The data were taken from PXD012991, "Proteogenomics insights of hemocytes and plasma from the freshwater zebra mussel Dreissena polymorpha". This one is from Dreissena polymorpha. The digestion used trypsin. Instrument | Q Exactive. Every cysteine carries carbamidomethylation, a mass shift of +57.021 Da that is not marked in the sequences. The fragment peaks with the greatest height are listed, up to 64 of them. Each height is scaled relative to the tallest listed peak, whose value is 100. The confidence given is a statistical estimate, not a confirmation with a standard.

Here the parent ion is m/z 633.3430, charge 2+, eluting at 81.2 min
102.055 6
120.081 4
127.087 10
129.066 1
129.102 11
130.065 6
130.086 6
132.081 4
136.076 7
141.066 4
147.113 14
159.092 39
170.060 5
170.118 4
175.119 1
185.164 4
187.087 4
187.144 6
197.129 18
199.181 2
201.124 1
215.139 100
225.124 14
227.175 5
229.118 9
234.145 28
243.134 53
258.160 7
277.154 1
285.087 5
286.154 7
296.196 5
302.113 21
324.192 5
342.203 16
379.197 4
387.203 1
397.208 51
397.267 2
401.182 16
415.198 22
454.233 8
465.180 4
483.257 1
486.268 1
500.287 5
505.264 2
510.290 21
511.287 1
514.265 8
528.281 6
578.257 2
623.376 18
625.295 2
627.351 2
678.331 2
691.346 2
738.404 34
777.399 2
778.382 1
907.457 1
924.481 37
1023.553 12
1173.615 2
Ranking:
1. ELVWDLIYSK: 99%
Formula: C61H92N12O17; Calculated monoisotopic mass: 1264.6703 Da; Mass error: +0.9 ppm; Cleavages seen: 8 of 9; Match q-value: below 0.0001; Protein: Transglutaminase-like domain-containing protein (DPMN_165243, A0A9D4EVQ6); Organism: Dreissena polymorpha; Neutral mass: 1264.671 Da
Assignments: 215.139 = a2 | 243.134 = b2 | 397.208 = y3 | 159.092 = W immonium | 924.481 = y7 | 738.404 = y6 | 234.145 = y2 | 415.198 = int. WDL | 510.290 = y4 | 302.113 = int. WD | 623.376 = y5 | 401.182 = int. VWD | 342.203 = b3 | 225.124 = b2-H2O | 147.113 = y1 | 1023.553 = y8 | 129.102 = y1-H2O | 229.118 = int. DL | 514.265 = int. LVWD | 454.233 = y7-NH3++ | 136.076 = Y immonium | 286.154 = int. VW | 258.160 = int. VW-CO | 528.281 = b4 | 130.086 = y1-NH3 | 102.055 = a1 | 500.287 = a4 | 324.192 = b3-H2O | 227.175 = int. LI | 379.197 = y3-H2O | 625.295 = b5-H2O | 199.181 = int. LI-CO | 505.264 = int. DLIY | 907.457 = y7-NH3 | 277.154 = int. IY | 201.124 = int. DL-CO